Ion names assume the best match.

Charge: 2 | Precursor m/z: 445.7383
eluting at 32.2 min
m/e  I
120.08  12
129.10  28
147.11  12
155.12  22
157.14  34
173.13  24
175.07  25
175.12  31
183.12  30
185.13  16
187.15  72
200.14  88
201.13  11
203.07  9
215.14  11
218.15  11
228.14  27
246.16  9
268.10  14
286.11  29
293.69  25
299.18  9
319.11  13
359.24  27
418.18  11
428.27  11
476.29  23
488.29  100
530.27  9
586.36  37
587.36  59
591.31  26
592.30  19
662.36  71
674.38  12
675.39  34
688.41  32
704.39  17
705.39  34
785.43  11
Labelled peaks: 175.12 = y1 +R; 246.16 = y2 +A; 359.24 = y3 +L; 488.29 = y4 +E; 587.36 = y5 +V; 688.41 = y6 +T; 203.07 = b2 +DS; 286.11 = b3-H2O; 175.07 = a2
Best match: DSTVELAR
Confidence: secure, 99%
Elemental formula: C36H63N11O15; Bond coverage: 6 of 7; Protein: Glycosyltransferase (KIJ12_01460, A0A9Q3XSP4); Measured neutral mass: 889.462 Da; Residues the ladder does not order: D1-S2

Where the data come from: Digestion enzyme: trypsin. Run on Q Exactive HF-X, fragmented with HCD.